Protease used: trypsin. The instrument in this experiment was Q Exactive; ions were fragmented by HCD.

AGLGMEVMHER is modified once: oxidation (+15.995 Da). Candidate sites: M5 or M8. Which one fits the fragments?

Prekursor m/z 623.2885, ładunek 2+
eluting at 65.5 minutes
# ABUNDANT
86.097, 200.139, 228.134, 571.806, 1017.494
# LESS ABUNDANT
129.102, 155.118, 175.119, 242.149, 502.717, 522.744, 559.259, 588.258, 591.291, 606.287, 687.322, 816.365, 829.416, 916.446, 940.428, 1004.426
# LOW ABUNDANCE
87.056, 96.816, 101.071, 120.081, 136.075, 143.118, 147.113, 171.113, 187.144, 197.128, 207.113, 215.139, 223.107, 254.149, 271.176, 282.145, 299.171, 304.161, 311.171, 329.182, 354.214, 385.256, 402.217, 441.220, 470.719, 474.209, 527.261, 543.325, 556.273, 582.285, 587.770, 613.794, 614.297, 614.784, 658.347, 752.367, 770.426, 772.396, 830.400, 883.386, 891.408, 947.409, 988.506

The observation of y4 at 588.258, y5 at 687.322 and y6 at 816.365 is consistent with M8 and inconsistent with M5. Modification site M8, peptide AGLGMEVM[+15.9949]HER.

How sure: confident
Interpreted peaks:
86.097 → immonium L/I
101.071 → a2
175.119 → y1
228.134 → internal-GLG
242.149 → b3
271.176 → a4
299.171 → b4
304.161 → y2
441.220 → y3
470.719 → y8-CH4SO++
474.209 → y7++
502.717 → y8++
559.259 → b6
587.770 → y10++
588.258 → y4
591.291 → prec-CH4SO++
687.322 → y5
752.367 → y6-CH4SO
816.365 → y6
940.428 → y8-CH4SO
947.409 → y7
1004.426 → y8